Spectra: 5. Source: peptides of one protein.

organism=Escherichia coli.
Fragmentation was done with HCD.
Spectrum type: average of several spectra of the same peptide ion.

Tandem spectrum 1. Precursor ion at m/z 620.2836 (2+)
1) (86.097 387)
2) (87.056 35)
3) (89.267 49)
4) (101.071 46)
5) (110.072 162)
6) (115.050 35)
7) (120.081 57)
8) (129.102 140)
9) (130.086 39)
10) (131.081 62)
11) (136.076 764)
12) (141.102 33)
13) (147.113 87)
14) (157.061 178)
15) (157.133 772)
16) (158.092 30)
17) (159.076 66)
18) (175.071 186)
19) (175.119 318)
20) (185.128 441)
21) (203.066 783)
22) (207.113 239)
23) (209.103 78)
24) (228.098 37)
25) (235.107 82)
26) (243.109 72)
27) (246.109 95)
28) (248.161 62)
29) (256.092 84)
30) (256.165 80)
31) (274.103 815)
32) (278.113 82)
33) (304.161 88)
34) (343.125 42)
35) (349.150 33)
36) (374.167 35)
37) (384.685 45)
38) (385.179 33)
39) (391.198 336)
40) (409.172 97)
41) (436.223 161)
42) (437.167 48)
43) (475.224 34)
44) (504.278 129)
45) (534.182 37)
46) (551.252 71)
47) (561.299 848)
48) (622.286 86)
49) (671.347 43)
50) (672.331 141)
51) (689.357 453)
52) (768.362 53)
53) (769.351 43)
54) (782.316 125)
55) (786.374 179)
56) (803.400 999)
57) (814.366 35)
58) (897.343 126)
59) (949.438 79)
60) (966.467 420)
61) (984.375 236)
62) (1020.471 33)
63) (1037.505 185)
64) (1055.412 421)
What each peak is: 175.119 [y1]; 304.161 [y2]; 504.278 [y4]; 561.299 [y5]; 689.357 [y6]; 803.400 [y7]; 966.467 [y8]; 1037.505 [y9]; 203.066 [b2]; 274.103 [b3]; 437.167 [b4]; 158.092 [y1-NH3]; 374.167 [y3-NH3]; 671.347 [y6-H2O]; 672.331 [y6-NH3]; 786.374 [y7-NH3]; 949.438 [y8-NH3]; 475.224 [y8-NH3 2+]; 1020.471 [y9-NH3]; 256.092 [b3-H2O]; 534.182 [b5-NH3]; 175.071 [a2]; 246.109 [a3]; 409.172 [a4]; 207.113 [int(AY-CO)]; 235.107 [int(AY)]; 243.109 [int(NQ)]; 278.113 [int(YN)]; 349.150 [int(AYN)]; 86.097 [immonium L/I]; 87.056 [immonium N]; 101.071 [immonium Q]; 136.076 [immonium Y]
Plausible peptides:
  SDAYNQGLSER (0.99)

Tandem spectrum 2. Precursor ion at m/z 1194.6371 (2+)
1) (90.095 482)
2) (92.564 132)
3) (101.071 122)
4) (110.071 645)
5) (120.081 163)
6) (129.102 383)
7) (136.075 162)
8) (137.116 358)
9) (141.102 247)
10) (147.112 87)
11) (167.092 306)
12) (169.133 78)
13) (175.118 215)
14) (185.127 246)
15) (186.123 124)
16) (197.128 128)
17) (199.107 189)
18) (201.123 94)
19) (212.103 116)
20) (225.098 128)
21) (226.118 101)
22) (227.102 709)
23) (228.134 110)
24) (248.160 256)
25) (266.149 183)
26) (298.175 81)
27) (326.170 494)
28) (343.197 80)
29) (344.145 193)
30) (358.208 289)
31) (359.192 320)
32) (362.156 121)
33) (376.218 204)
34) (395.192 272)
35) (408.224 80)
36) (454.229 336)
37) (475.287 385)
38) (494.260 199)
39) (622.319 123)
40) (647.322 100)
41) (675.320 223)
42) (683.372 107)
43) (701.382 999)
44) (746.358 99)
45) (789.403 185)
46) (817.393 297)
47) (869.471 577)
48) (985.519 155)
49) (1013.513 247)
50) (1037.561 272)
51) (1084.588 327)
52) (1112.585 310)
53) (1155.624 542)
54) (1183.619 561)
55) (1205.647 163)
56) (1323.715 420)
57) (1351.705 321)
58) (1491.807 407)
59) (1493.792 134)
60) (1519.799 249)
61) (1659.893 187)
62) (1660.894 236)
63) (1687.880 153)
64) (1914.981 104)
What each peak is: 147.112 [y1]; 248.160 [y2]; 376.218 [y3]; 475.287 [y4]; 701.382 [y6]; 869.471 [y8]; 1037.561 [y10]; 1205.647 [y12]; 675.320 [b6]; 746.358 [b7]; 817.393 [b8]; 1013.513 [b10]; 1112.585 [b11]; 1183.619 [b12]; 1351.705 [b14]; 1519.799 [b16]; 1687.880 [b18]; 129.102 [y1-H2O]; 358.208 [y3-H2O]; 359.192 [y3-NH3]; 683.372 [y6-H2O]; 647.322 [a6]; 789.403 [a8]; 985.519 [a10]; 1084.588 [a11]; 1155.624 [a12]; 1323.715 [a14]; 1491.807 [a16]; 1659.893 [a18]; 266.149 [int(PAP)]; 326.170 [int(PEV)]; 395.192 [int(PAPE)]; 454.229 [int(PEVQ)]; 494.260 [int(PAPEV)]; 622.319 [int(PAPEVQ)]; 101.071 [immonium Q]; 120.081 [immonium F]; 1660.894 [a18 isotope]
Plausible peptides:
  RFGQGEAAPVVAPAPAPAPEVQTK (0.99)

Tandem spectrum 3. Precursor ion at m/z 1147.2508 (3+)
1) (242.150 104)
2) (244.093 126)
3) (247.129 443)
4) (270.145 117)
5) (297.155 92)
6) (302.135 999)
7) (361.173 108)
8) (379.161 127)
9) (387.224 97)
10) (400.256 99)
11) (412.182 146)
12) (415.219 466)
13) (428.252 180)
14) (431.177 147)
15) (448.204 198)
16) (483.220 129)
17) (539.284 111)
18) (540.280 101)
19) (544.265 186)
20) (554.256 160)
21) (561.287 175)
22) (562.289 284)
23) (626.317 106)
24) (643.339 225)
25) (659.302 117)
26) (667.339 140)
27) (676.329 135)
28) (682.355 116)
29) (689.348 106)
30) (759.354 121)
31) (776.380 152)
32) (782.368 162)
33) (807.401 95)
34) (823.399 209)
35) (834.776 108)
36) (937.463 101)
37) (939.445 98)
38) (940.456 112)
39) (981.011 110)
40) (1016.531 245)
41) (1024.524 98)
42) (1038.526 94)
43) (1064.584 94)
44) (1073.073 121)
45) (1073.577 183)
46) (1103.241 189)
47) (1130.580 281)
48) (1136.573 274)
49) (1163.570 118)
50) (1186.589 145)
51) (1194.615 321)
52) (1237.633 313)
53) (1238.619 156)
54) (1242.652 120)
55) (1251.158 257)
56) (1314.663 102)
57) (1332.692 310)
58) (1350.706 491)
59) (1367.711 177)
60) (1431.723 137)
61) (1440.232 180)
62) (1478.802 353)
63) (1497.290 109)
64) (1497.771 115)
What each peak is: 247.129 [y2]; 361.173 [y3]; 448.204 [y4]; 561.287 [y5]; 689.348 [y6]; 776.380 [y7]; 939.445 [y8]; 302.135 [b3]; 415.219 [b4]; 562.289 [b5]; 676.329 [b6]; 823.399 [b7]; 1136.573 [b10]; 1237.633 [b11]; 1350.706 [b12]; 1478.802 [b13]; 981.011 [b18 2+]; 1016.531 [b19 2+]; 1073.073 [b20 2+]; 1130.580 [b21 2+]; 1194.615 [b22 2+]; 1251.158 [b23 2+]; 1332.692 [b24 2+]; 1440.232 [b26 2+]; 431.177 [y4-NH3]; 759.354 [y7-NH3]; 659.302 [b6-NH3]; 667.339 [b12-NH3 2+]; 1242.652 [b23-NH3 2+]; 1431.723 [b26-NH3 2+]; 387.224 [a4]; 242.150 [int(QL)]; 244.093 [int(DQ)]; 379.161 [int(YSQ)]; 412.182 [int(PEGQ)]; 428.252 [int(LSNL)]; 483.220 [int(PEGQA)]; 554.256 [int(PEGQAA)]; 940.456 [y8 isotope]; 1073.577 [b20 2+ isotope]; 1238.619 [b11 isotope]
Plausible peptides:
  SDVLFNFNKATLKPEGQAALDQLYSQLSNLD (0.99)

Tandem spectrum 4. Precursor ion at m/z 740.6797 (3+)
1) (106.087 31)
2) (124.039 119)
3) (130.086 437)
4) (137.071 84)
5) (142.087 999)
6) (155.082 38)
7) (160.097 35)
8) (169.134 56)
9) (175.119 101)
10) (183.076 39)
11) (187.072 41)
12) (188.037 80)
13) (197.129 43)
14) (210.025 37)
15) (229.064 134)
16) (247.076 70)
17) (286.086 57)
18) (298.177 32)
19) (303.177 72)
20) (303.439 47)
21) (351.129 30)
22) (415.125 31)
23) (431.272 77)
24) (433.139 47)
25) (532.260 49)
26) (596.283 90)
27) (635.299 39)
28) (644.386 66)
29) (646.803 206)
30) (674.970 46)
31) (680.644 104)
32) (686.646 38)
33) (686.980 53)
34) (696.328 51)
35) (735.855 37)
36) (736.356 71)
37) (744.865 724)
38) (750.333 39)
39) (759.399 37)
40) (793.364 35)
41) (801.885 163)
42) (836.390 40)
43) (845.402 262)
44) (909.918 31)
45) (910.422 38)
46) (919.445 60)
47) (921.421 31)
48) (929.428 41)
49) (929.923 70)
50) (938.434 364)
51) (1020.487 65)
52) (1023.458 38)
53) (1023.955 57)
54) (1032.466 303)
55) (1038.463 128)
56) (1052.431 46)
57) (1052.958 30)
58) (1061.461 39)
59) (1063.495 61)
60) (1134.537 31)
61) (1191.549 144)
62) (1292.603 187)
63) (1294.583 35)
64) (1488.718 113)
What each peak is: 175.119 [y1]; 303.177 [y2]; 431.272 [y3]; 644.386 [y5]; 919.445 [y7]; 1020.487 [y8]; 1134.537 [y9]; 1191.549 [y10]; 596.283 [y10 2+]; 1292.603 [y11]; 646.803 [y11 2+]; 696.328 [y12 2+]; 1488.718 [y13]; 744.865 [y13 2+]; 801.885 [y14 2+]; 845.402 [y15 2+]; 909.918 [y16 2+]; 938.434 [y17 2+]; 1032.466 [y19 2+]; 1023.458 [b19 2+]; 735.855 [y13-H2O 2+]; 736.356 [y13-NH3 2+]; 793.364 [y14-NH3 2+]; 836.390 [y15-H2O 2+]; 929.428 [y17-H2O 2+]; 929.923 [y17-NH3 2+]; 1023.955 [y19-NH3 2+]; 910.422 [b9-H2O]; 169.134 [int(PV-CO)]; 187.072 [int(GE)]; 197.129 [int(PV)]; 298.177 [int(PVT)]
Plausible peptides:
  RGMGESNPVTGNTC[+57.0215]DNVKQR (0.99)

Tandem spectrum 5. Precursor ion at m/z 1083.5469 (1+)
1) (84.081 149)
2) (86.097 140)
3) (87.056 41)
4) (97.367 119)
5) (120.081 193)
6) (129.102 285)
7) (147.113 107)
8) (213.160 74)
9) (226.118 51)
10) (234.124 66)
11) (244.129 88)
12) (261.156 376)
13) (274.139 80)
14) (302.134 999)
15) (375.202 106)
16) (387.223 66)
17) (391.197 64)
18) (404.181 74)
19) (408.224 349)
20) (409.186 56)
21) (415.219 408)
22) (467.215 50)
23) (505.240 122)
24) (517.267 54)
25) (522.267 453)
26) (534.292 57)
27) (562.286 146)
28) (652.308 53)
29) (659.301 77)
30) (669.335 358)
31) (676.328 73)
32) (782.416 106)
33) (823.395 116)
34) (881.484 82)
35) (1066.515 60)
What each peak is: 147.113 [y1]; 261.156 [y2]; 408.224 [y3]; 522.267 [y4]; 669.335 [y5]; 782.416 [y6]; 881.484 [y7]; 302.134 [b3]; 415.219 [b4]; 562.286 [b5]; 676.328 [b6]; 823.395 [b7]; 129.102 [y1-H2O]; 505.240 [y4-NH3]; 652.308 [y5-NH3]; 659.301 [b6-NH3]; 274.139 [a3]; 387.223 [a4]; 534.292 [a5]; 1066.515 [precursor-NH3]; 213.160 [int(VL)]; 375.202 [int(LFN)]; 409.186 [int(FNF)]; 84.081 [immonium K-NH3]; 86.097 [immonium L/I]; 87.056 [immonium N]; 120.081 [immonium F]
Plausible peptides:
  SDVLFNFNK (0.99)

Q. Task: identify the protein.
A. Outer membrane protein A (ompA, P0A910).

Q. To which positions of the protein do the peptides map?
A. RFGQGEAAPVVAPAPAPAPEVQTK (190-213), SDVLFNFNK (219-227), SDVLFNFNKATLKPEGQAALDQLYSQLSNLD (219-249), SDAYNQGLSER (266-276), RGMGESNPVTGNTCDNVKQR (298-317).

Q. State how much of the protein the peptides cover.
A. Coverage 25% (86/346 residues).